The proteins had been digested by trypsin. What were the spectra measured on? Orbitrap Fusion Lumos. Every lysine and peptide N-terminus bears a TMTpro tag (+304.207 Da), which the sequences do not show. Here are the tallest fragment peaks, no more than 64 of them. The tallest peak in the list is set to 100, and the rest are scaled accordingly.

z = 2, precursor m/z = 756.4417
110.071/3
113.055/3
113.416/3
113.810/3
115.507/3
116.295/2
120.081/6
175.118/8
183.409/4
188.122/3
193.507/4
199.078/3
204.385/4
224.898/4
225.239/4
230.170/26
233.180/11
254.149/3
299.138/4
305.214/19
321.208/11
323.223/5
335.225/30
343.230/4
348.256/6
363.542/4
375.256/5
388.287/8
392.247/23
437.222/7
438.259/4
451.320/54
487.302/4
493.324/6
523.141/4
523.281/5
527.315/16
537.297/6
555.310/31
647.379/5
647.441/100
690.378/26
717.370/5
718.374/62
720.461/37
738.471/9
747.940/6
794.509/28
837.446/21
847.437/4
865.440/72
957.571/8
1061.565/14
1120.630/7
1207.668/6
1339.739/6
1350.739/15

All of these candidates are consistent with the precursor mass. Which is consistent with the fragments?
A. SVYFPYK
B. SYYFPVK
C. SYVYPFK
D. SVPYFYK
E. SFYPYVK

SYYFPVK, listed as B. The counts of b and y ions that match are 4 for A, 10 for B, 6 for C, 4 for D and 4 for E.

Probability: 98%
Matched peaks: 120.081 immonium F, 305.214 whole tag, 392.247 b1, 451.320 y1, 527.315 a2, 537.297 b2-18, 555.310 b2, 647.441 y3, 690.378 a3, 718.374 b3, 794.509 y4, 837.446 a4, 847.437 b4-18, 865.440 b4, 957.571 y5, 1061.565 b6, 1120.630 y6